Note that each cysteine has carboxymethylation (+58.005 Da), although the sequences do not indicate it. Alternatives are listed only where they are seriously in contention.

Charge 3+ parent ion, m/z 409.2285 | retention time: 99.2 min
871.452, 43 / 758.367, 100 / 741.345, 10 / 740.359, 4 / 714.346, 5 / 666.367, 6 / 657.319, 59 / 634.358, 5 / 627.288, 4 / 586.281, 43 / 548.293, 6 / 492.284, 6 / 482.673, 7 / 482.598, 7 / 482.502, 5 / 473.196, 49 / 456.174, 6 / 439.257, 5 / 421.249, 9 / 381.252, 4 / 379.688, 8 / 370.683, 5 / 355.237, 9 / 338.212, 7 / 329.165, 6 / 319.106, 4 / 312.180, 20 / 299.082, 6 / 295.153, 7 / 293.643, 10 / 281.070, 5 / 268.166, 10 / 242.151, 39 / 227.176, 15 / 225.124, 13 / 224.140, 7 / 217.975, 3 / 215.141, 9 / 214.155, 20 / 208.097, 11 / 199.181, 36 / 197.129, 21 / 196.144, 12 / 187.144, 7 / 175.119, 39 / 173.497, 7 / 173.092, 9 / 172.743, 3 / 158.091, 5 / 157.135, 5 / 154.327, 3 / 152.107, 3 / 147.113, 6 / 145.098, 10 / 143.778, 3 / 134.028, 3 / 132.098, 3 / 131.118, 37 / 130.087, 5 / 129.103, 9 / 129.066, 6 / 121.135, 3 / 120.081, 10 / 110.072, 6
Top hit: LQILTALCHR
Estimated confidence: 0.99
Could also be: none close
Mods: only the fixed ones
Molecular formula: C53H92N16O15S
Error: -1.0 ppm
Explained intensity: 75%
Bond coverage: 8 of 9
Measured neutral mass: 1224.664 Da
Residues whose order the peaks leave open: L1-Q2
Explained peaks: 110.07 (imm(H)), 145.10 (internal-TA-CO), 158.09 (y1-NH3), 173.09 (internal-TA), 175.12 (y1), 187.14 (internal-LT-CO), 197.13 (internal-LT-H2O), 199.18 (internal-IL-CO), 214.16 (a2), 215.14 (internal-LT), 224.14 (b2-H2O), 225.12 (b2-NH3), 227.18 (internal-IL), 242.15 (b2), 293.64 (y4^2), 295.15 (y2-NH3), 299.08 (internal-CH), 312.18 (y2), 329.17 (y5^2), 338.21 (b3-NH3), 355.24 (b3), 370.68 (y6-H2O^2), 379.69 (y6^2), 456.17 (y3-NH3), 473.20 (y3), 548.29 (y9-NH3^2), 586.28 (y4), 657.32 (y5), 740.36 (y6-H2O), 741.35 (y6-NH3), 758.37 (y6), 871.45 (y7)

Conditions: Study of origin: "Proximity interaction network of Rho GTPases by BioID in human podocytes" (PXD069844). The specimen is from Homo sapiens. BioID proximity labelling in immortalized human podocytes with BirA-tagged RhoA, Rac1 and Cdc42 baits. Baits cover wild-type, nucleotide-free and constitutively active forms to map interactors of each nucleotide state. Enzymatic digestion was performed using trypsin. MS used: Orbitrap Fusion.